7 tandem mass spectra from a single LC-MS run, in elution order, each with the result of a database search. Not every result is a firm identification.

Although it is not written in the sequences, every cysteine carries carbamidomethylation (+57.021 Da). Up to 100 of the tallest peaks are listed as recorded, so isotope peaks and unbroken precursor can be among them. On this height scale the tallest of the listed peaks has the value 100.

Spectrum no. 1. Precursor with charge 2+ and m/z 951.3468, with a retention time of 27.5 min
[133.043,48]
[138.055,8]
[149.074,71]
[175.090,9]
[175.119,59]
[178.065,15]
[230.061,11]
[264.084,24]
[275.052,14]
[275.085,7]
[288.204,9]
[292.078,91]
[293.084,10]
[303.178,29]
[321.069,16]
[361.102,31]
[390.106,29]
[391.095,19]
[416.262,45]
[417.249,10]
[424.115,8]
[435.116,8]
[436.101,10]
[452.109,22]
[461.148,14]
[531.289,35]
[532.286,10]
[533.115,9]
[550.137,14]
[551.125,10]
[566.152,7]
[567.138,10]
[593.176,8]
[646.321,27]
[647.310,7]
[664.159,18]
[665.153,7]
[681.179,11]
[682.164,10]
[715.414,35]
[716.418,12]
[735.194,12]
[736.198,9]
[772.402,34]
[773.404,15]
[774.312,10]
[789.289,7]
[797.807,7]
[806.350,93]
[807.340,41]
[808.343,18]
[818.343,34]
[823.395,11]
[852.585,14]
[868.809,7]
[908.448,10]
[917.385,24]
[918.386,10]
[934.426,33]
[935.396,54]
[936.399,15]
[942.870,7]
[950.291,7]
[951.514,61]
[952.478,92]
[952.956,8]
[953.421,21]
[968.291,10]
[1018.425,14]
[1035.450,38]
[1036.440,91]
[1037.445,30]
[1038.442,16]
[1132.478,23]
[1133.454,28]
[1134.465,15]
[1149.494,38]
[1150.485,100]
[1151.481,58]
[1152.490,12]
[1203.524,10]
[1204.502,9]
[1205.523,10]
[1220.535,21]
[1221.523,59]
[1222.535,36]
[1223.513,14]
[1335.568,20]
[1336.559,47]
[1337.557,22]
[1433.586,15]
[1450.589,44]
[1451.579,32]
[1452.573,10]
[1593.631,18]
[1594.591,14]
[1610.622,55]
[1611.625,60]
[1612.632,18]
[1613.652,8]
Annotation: y1 +R 175.119, y2 +Q 303.178, y3 +L 416.262, y4 +D 531.289, y5 +D 646.321, y6 +C 806.350, y7 +Q[Deamidated] 935.396, y8 +T 1036.440, y9 +N 1150.485, y10 +A 1221.523, y11 +D 1336.559, y12 +N 1450.589, y13 +C 1610.622, b2 +MC 292.078, b3 +C 452.109, b4 +N 566.152, b5 +D 681.179, y7-H2O 917.385, y8-H2O 1018.425, y9-H2O 1132.478, y9-NH3 1133.454, y10-H2O 1203.524, y10-NH3 1204.502, b5-NH3 664.159, b6-NH3 735.194, a2 264.084, a3 424.115, int. CC 321.069, int. CND 390.106, int. CDD 391.095, int. CNDA 461.148, int. CCND 550.137, imm. C(cam) 133.043, b2+i 293.084, b6-NH3+i 736.198, y7-H2O+i 918.386, y7+i 936.399, y8+i 1037.445, y8+2i 1038.442, y9-NH3+i 1134.465, y9+i 1151.481, y9+2i 1152.490, y10+i 1222.535, y11+i 1337.557, y13+i 1611.625, y13+2i 1612.632
Peptide call: MCCNDANTQ[Deamidated]CDDLQR, toss-up, 55%; else MCCNDAN[Deamidated]TQCDDLQR, long shot, 25%; else MCCN[Deamidated]DANTQCDDLQR, long shot, 15%
Too few site-determining ions to place the modification firmly.
Taxon: Dicentrarchus labrax
Neutral mass: 1900.679 Da

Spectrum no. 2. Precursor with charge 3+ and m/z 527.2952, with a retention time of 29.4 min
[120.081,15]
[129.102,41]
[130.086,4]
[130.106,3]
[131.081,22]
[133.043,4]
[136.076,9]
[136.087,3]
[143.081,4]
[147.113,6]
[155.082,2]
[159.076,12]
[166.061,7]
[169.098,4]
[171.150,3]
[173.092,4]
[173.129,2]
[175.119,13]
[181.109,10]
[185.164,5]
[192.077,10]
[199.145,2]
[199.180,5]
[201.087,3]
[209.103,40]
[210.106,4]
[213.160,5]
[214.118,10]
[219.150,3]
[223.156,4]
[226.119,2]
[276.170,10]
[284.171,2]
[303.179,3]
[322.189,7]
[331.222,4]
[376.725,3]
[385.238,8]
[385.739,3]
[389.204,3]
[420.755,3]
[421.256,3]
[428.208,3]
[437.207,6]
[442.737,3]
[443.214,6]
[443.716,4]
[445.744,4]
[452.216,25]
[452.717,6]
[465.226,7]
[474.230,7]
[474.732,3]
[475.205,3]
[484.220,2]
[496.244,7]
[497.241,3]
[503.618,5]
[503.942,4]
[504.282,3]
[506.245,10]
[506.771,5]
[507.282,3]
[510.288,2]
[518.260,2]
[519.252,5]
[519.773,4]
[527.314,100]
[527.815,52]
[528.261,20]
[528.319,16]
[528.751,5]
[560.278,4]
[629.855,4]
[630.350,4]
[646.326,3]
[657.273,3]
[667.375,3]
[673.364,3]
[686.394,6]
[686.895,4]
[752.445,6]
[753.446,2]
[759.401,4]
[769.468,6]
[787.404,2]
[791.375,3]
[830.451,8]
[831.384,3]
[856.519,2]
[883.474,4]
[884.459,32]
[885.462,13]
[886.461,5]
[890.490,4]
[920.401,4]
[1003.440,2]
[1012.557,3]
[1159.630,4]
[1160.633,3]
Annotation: y1 +R 175.119, y2 +Q 303.179, y4 +QQ[Deamidated] 560.278, y5 +L 673.364, y6 +N 787.404, y7 +P 884.459, y7²⁺ 442.737, y8 +K 1012.557, y9 +F 1159.630, y10²⁺ +V 629.855, y11²⁺ +I 686.394, y12³⁺ +H 503.618, b2 +AH 209.103, b3 +I 322.189, b8-NH3 890.490, b8-NH3²⁺ 445.744, a2 181.109, imm. F 120.081, b2+i 210.106, y11²⁺+i 686.895, y7+i 885.462, y7+2i 886.461, y9+i 1160.633
Peptide call: AHIVFKPNLQQ[Deamidated]QR, toss-up, 55%; else AHIVFKPNLQ[Deamidated]QQR, long shot, 35%; else AHIVFKPNLQQQ[Deamidated]R, long shot, 5%
Too few site-determining ions to place the modification firmly.
Taxon: Dicentrarchus labrax
Neutral mass: 1578.864 Da

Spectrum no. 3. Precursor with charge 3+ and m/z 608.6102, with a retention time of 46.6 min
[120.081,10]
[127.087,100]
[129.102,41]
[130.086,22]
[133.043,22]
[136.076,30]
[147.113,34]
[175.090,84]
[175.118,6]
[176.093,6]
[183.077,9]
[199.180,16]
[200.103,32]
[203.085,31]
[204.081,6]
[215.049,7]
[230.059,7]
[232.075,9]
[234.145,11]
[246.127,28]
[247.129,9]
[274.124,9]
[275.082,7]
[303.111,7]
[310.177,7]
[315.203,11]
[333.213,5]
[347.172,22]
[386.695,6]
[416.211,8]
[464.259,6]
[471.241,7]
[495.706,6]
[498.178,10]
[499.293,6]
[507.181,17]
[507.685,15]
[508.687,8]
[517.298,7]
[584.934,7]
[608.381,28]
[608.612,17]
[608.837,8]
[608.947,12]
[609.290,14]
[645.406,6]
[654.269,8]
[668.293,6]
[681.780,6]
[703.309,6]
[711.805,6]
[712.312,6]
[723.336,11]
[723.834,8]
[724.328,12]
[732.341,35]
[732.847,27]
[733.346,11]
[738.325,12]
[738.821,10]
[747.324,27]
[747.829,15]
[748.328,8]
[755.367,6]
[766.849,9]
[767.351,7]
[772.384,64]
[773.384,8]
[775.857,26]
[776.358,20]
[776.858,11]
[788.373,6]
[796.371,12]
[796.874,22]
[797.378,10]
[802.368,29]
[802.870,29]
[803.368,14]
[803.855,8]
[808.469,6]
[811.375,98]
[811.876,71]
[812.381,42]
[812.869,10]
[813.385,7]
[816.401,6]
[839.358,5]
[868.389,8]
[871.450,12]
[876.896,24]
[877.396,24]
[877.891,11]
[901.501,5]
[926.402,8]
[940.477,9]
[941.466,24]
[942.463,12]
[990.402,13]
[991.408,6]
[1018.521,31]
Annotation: y1 +K 147.113, y4 +EQL 517.298, y11²⁺ 732.341, y12²⁺ +S 775.857, y13²⁺ +A 811.375, y14²⁺ +M 876.896, y14³⁺ 584.934, b2 +AM 203.085, b3 +A 274.124, b11²⁺ 654.269, b14²⁺ +EQL 839.358, y1-H2O 129.102, y1-NH3 130.086, y4-H2O 499.293, y11-H2O²⁺ 723.336, y12-H2O²⁺ 766.849, y13-H2O²⁺ 802.368, y14-NH3²⁺ 868.389, a2 175.090, a3 246.127, p³⁺ 608.612, imm. Y 136.076, a2+i 176.093, a3+i 247.129, p³⁺+i 608.947, y11-H2O²⁺+i 723.834, y11²⁺+i 732.847, y11²⁺+2i 733.346, y12-H2O²⁺+i 767.351, y12²⁺+i 776.358, y12²⁺+2i 776.858, y13-H2O²⁺+i 802.870, y13-H2O²⁺+2i 803.368, y13²⁺+i 811.876, y13²⁺+2i 812.381, y14²⁺+i 877.396, y14²⁺+2i 877.891
Peptide call: AMASPYVEEYKEQLK, carrying a calcium ion in place of two protons (+37.947 Da) at an undetermined site, very likely, 90%
Taxon: Dicentrarchus labrax
Neutral mass: 1822.809 Da

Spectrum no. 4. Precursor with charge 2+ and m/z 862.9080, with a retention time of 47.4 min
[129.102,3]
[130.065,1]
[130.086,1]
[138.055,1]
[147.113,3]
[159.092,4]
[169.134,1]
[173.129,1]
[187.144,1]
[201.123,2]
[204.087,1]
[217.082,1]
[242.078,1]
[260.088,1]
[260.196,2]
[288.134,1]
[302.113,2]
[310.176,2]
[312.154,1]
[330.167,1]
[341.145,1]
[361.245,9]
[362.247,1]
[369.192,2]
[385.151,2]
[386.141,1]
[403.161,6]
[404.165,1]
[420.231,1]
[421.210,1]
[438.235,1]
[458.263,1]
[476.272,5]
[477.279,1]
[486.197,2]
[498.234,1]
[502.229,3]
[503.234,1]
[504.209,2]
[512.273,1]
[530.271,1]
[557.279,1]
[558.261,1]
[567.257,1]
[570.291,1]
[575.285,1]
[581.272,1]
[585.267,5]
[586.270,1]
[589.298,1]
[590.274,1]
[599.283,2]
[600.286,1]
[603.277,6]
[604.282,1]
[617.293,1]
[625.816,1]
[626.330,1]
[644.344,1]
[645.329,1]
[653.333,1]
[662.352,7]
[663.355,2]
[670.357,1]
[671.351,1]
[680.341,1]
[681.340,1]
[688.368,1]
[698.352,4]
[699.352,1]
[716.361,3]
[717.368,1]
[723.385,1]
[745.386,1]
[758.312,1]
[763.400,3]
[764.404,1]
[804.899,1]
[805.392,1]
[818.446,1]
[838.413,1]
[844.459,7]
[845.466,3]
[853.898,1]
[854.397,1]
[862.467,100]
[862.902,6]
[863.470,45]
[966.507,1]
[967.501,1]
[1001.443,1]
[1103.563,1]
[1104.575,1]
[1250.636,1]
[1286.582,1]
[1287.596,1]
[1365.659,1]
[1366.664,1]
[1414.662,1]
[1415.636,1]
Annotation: y1 +K 147.113, y2 +Y 310.176, y3 +Q 438.235, y5 +WV 723.385, y6 +D 838.413, y7 +K 966.507, y8 +H 1103.563, y9 +F 1250.636, y9²⁺ 625.816, y10 +D 1365.659, y13²⁺ +GSV 804.899, b3 +DGS 260.088, b7 758.312, b9 +KD 1001.443, b11 +WV 1286.582, b12 +Q 1414.662, y1-H2O 129.102, y1-NH3 130.086, y3-NH3 421.210, b3-H2O 242.078, b4-H2O 341.145, p-NH3²⁺ 853.898, imm. W 159.092, p-NH3²⁺+i 854.397, y8+i 1104.575, b11+i 1287.596, y10+i 1366.664
Peptide call: DGSVDFHKDWVQYK as its M+1 isotope, near certain, 99%
Chemical formula: C79H110N20O24
Neutral mass: 1723.801 Da (M+1 peak)

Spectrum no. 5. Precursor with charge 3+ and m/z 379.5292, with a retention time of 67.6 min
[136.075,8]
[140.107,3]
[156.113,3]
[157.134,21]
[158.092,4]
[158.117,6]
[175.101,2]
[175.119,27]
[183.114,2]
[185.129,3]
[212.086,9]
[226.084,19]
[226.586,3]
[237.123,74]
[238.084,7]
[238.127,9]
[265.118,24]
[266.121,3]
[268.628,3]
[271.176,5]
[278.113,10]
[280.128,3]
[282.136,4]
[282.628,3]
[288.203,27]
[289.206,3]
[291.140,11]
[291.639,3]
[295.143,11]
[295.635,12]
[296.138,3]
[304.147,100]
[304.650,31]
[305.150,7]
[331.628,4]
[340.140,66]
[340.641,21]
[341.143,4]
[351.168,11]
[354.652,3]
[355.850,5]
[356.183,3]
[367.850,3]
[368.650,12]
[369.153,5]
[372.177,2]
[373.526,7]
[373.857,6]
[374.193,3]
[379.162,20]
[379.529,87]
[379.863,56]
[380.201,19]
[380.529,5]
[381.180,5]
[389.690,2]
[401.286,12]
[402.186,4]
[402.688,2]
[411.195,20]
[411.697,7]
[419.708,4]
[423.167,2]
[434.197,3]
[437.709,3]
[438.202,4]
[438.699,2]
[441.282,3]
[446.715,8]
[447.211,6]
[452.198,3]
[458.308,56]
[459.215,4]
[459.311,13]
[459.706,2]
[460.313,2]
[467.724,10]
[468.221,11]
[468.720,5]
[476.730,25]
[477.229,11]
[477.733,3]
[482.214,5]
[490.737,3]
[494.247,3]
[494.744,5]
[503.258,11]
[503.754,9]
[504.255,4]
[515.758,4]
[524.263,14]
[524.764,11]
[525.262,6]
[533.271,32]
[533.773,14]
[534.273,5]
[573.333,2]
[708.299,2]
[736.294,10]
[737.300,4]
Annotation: y1 +R 175.119, y2 +L 288.203, y3 +L 401.286, y4 +G 458.308, y7²⁺ +NLD[Cation:Ca] 419.708, y8²⁺ +N 476.730, y9²⁺ +L 533.271, y9³⁺ 355.850, b2 +AL 185.129, b7 736.294, y1-NH3 158.092, y4-NH3 441.282, y7-NH3²⁺ 411.195, y8-H2O²⁺ 467.724, y8-NH3²⁺ 468.221, y9-H2O²⁺ 524.263, a2 157.134, a3 271.176, a7 708.299, p-H2O³⁺ 373.526, p³⁺ 379.529, y2+i 289.206, y9³⁺+i 356.183, p-H2O³⁺+i 373.857, p-H2O³⁺+2i 374.193, p³⁺+i 379.863, p³⁺+2i 380.201, y7-NH3²⁺+i 411.697, y4+i 459.311, y4+2i 460.313, y8-NH3²⁺+i 468.720, y8²⁺+i 477.229, y8²⁺+2i 477.733, y9-H2O²⁺+i 524.764, y9-H2O²⁺+2i 525.262, y9²⁺+i 533.773, y9²⁺+2i 534.273, b7+i 737.300
Peptide call: ALNNLDGLLR with a calcium ion in place of two protons (+37.947 Da); the site is not settled, very likely, 90%
Neutral mass: 1135.566 Da

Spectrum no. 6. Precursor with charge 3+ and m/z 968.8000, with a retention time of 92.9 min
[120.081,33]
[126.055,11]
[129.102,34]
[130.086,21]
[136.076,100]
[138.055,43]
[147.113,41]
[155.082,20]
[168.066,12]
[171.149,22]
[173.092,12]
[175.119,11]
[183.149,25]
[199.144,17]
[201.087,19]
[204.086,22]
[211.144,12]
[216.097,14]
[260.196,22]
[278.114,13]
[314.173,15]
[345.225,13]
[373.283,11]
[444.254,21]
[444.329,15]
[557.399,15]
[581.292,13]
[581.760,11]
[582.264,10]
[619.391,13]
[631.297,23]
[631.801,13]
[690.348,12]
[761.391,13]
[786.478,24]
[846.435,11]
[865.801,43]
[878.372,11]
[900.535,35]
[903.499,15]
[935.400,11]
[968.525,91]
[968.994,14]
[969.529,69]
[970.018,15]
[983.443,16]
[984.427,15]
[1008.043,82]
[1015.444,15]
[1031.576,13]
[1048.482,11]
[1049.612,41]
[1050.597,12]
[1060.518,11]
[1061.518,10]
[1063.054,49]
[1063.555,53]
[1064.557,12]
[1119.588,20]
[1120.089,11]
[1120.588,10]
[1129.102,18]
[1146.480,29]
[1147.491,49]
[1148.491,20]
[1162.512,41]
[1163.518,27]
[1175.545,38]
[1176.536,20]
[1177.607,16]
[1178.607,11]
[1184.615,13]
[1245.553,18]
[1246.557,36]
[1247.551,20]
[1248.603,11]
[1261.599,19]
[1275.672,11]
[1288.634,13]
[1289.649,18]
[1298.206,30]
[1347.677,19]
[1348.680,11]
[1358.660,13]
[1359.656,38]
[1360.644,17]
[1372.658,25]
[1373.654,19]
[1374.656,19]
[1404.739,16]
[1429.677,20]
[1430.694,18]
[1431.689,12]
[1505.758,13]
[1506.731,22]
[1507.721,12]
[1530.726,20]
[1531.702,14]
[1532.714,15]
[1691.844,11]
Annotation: y1 +R 175.119, y3 +GL 345.225, y8 1015.444, y11 +PIF 1372.658, y12 +G 1429.677, y13 +T 1530.726, b7 878.372, b8 +G 935.400, b9 +I 1048.482, b10 +N 1162.512, b10²⁺ 581.760, b11 +V 1261.599, b11²⁺ 631.297, y22-H2O²⁺ 1248.603, imm. F 120.081, imm. Y 136.076, b10²⁺+i 582.264, b11²⁺+i 631.801, b10+i 1163.518, y11+i 1373.654, y11+2i 1374.656
Peptide call: RYAEENN[Deamidated]GINVLTGPIFDYNYDGLR, likely, 80%; else RYAEEN[Deamidated]NGINVLTGPIFDYNYDGLR, long shot, 10%
Too few site-determining ions to place the modification firmly.
Neutral mass: 2903.378 Da

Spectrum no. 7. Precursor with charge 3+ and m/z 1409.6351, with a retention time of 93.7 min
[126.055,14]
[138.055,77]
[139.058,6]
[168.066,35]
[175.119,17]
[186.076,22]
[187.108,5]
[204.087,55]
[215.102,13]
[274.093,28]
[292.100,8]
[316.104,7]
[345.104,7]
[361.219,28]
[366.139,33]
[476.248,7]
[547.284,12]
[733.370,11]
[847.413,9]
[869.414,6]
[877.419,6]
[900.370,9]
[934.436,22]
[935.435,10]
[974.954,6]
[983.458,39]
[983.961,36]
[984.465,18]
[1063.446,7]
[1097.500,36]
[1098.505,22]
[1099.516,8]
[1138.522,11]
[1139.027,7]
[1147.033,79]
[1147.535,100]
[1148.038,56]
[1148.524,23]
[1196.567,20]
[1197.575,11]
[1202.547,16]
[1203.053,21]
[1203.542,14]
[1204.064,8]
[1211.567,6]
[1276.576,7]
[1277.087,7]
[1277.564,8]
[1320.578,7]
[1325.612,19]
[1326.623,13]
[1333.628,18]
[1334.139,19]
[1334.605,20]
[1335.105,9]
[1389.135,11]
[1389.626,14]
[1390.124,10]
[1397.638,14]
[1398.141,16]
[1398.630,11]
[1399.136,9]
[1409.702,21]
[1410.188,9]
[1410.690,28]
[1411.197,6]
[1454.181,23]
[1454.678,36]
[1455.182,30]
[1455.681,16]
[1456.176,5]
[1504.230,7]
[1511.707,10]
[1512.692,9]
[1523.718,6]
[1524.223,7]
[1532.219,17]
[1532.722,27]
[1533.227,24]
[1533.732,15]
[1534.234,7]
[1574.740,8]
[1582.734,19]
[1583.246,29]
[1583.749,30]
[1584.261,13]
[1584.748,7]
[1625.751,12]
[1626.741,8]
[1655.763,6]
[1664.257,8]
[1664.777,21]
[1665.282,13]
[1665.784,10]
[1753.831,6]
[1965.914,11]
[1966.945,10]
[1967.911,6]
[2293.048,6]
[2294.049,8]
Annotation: y1 +R 175.119, y3 +SV 361.219, y4 +D 476.248, y5 +A 547.284, y6 +W 733.370, y7 +N 847.413, y8 +S 934.436, y9 +Y 1097.500, y10 +V 1196.567, y11 +E 1325.612, y12 +W 1511.707, y13 +N 1625.751, y14 +K 1753.831, y14²⁺ 877.419, y16 +PD 1965.914, y16²⁺ 983.458, y19 +PTE 2293.048, y19²⁺ 1147.033, y21²⁺ +MQ 1276.576, y22²⁺ +N 1333.628, y23²⁺ +Q 1397.638, y24²⁺ +L 1454.181, y26²⁺ +GV 1532.219, y27²⁺ +T 1582.734, y28²⁺ +Y 1664.257, b2 +VD 215.102, b9 900.370, b10 +Y 1063.446, b13 +TGV 1320.578, y19-NH3²⁺ 1138.522, y20-NH3²⁺ 1202.547, y23-NH3²⁺ 1389.135, y26-NH3²⁺ 1523.718, y28-NH3²⁺ 1655.763, a2 187.108, int. N[Deamidated]GGD 345.104, y8+i 935.435, y16²⁺+i 983.961, y16²⁺+2i 984.465, y9+i 1098.505, y9+2i 1099.516, y19-NH3²⁺+i 1139.027, y19²⁺+i 1147.535, y19²⁺+2i 1148.038, y10+i 1197.575, y20-NH3²⁺+i 1203.053, y21²⁺+i 1277.087, y11+i 1326.623, y22²⁺+i 1334.139, y23-NH3²⁺+i 1389.626, y23-NH3²⁺+2i 1390.124, y23²⁺+i 1398.141, y24²⁺+i 1454.678, y24²⁺+2i 1455.182, y24²⁺+3i 1455.681, y26-NH3²⁺+i 1524.223, y26²⁺+i 1532.722, y26²⁺+2i 1533.227, y26²⁺+3i 1533.732, y27²⁺+i 1583.246, y27²⁺+2i 1583.749, y27²⁺+3i 1584.261, y13+i 1626.741, y19+i 2294.049
Peptide call: VDVN[Deamidated]GGDNQYTGVLQNMQPTEPDKNWEVYSNWADSVR, toss-up, 55%; else VDVNGGDN[Deamidated]QYTGVLQNMQPTEPDKNWEVYSNWADSVR, long shot, 30%
Too few site-determining ions to place the modification firmly.
Taxon: Dicentrarchus labrax
Neutral mass: 4225.883 Da

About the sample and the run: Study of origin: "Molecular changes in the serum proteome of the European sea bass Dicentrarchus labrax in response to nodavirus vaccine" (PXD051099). The biological material was derived from Dicentrarchus labrax. The study characterises the serum proteome of European sea bass by shotgun proteomics and compares serum from fish vaccinated against red-spotted grouper nervous necrosis nodavirus (RGNNV) with serum from unvaccinated fish. Digestion protease: trypsin. The spectra were recorded on Orbitrap Exploris 480.